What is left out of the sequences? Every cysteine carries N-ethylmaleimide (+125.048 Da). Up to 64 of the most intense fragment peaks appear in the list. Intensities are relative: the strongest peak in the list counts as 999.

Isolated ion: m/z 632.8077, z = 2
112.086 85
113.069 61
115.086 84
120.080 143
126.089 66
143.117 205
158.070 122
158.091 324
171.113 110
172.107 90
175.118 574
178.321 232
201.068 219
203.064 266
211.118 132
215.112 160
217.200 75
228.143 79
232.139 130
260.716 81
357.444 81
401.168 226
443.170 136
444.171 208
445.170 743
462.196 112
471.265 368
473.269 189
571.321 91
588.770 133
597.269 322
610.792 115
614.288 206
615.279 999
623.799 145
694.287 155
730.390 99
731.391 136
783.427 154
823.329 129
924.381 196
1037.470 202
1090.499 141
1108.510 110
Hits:
  ARLTEGCSFR [0.99]
Modified residues: only the fixed ones; Molecular formula: C53H85N17O17S; Calculated monoisotopic mass: 1263.6030 Da; Precursor error: -1.7 ppm; Backbone bonds with an ion: 5 of 9; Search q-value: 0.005
Fragment matches:
| m/z | ion |
|---|---|
| 175.118 | y(1)+ |
| 158.091 | y(1)-NH3+ |
| 1037.470 | y(8)+ |
| 924.381 | y(7)+ |
| 694.287 | y(5)+ |
| 623.799 | precursor-H2O++ |
| 120.080 | imm F |
| 1090.499 | b(9)+ |
| 588.770 | y(9)-NH3++ |
| 211.118 | b(2)-NH3+ |
| 823.329 | y(6)+ |
| 571.321 | b(5)+ |
| 112.086 | imm R-NH3 |
| 228.143 | b(2)+ |

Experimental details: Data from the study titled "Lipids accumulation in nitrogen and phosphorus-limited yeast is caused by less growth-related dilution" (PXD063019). Species in the dataset: Yarrowia lipolytica and Rhodotorula toruloides. Sample details: strain: IFO0880; material: cells; method: label-free data-dependent acquisition, Orbitrap Fusion Lumos. For digestion, trypsin was used. The spectra were recorded with HCD fragmentation.